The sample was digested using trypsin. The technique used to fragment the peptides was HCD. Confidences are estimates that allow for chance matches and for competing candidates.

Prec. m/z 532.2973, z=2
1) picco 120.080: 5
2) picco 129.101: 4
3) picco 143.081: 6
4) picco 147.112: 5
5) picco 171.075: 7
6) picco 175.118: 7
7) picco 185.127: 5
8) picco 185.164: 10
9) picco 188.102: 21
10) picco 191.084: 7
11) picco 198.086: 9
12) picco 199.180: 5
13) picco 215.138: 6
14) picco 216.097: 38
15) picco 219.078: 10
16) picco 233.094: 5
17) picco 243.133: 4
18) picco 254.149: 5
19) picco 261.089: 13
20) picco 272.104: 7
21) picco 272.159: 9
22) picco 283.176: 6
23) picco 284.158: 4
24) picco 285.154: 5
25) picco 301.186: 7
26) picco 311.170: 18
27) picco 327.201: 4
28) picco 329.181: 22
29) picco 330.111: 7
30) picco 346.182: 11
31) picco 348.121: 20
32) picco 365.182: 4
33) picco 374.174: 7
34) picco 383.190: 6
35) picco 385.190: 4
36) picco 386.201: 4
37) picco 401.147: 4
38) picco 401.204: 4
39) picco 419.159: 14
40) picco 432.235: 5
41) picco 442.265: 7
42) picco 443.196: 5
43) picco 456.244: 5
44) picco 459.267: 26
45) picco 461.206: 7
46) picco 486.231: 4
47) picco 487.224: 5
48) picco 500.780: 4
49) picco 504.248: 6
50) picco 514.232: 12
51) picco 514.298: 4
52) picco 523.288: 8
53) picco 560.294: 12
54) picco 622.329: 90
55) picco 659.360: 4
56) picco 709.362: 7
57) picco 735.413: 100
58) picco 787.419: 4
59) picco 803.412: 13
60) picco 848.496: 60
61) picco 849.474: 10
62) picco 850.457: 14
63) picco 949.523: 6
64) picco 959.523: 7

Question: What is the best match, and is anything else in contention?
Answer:
1) NTLLYINGR [0.99]

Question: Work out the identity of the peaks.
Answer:
y_1+ 175.118
y_3+ 346.182
y_4+ 459.267
y_5+ 622.329
y_6+ 735.413
y_7+ 848.496
b_2+ 216.097
b_3+ 329.181
b_4+ 442.265
b_2-H2O+ 198.086
b_3-H2O+ 311.170
a_2+ 188.102
a_3+ 301.186
prec-H2O++ 523.288
int(TL) 215.138
int(ING) 285.154

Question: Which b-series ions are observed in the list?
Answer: b2, b3 and b4.